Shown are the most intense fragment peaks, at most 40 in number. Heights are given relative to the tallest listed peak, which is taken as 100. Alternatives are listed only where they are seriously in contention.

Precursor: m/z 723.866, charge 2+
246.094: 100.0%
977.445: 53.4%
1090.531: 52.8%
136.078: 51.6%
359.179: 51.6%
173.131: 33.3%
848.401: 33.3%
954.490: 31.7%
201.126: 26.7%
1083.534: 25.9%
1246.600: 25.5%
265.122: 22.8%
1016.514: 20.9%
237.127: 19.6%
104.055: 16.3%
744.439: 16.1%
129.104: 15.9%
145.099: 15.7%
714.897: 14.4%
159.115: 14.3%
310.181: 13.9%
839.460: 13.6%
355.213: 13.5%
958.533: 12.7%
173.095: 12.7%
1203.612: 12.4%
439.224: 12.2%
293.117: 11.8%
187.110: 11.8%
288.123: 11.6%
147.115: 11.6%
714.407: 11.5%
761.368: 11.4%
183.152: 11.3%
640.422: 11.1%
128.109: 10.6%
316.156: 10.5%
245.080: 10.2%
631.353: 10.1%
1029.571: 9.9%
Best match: VTYEDSSLIEYK [firm]
Modifications: none; Chemical formula: C65H99N13O24; Calculated mass: 1445.6926 Da; Order not shown by the fragments: V1-T2, S6-I9
Fragment annotation: y1-H2O at 129.104; immonium Y at 136.078; y1 at 147.115; a2 at 173.131; b2 at 201.126; y2 at 310.181; y3 at 439.224; y7 at 839.460; y8 at 954.490; y9 at 1083.534; y10 at 1246.600
Likely also present: MNIIESSFGDHAK (2+), giving b2 at 246.094; y3 at 355.213; b3 at 359.179; y7 at 761.368; y8 at 848.401; y9 at 977.445; y10 at 1090.531; y11 at 1203.612

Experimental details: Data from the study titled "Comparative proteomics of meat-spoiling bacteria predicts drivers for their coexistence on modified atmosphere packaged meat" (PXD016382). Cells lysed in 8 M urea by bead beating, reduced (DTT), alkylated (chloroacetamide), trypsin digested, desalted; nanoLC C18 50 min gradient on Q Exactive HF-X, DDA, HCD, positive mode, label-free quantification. Sample conditions: material: bacterial cells; medium: meat simulation medium; time: exponential growth phase. Cleavage enzyme: trypsin. MS/MS on Q Exactive HF-X, fragmentation by HCD.